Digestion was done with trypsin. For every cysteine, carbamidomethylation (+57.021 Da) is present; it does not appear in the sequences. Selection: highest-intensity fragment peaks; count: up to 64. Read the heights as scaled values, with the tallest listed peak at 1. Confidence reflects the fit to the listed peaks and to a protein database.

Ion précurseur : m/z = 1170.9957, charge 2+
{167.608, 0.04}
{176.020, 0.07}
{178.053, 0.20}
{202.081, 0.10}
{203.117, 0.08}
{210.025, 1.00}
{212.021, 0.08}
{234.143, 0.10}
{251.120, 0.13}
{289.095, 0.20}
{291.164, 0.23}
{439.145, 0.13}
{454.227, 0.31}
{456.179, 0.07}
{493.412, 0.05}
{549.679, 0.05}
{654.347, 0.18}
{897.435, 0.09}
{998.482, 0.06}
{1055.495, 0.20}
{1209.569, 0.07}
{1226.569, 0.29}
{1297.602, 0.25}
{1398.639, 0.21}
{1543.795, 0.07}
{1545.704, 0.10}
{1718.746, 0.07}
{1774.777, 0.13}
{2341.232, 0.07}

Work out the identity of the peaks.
[(234.143, "y2"), (291.164, "y3"), (454.227, "y4"), (654.347, "y6"), (897.435, "y9"), (998.482, "y10"), (1055.495, "y11"), (1226.569, "y13"), (1297.602, "y14"), (1398.639, "y15"), (1545.704, "y16"), (1774.777, "y19"), (439.145, "b3"), (251.120, "a2"), (289.095, "internal CQ")]

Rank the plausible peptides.
FMCQGGDFTAGNGTGGESIYGSK [very strong, 99%]

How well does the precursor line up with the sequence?
The theoretical value, m/z 1170.9966, yields a relative error of -0.8 ppm.

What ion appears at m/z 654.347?
m/z 654.347: y6, the last 6 residues (SIYGSK), charge 1+.

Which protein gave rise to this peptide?
Peptidyl-prolyl cis-trans isomerase CYP19-1 (CYP19-1, Q38900), residues 68 to 90 (other genes whose proteins hold it: 1).

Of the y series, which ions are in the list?
y2, y3, y4, y6, y9, y10, y11, y13, y14, y15, y16 and y19.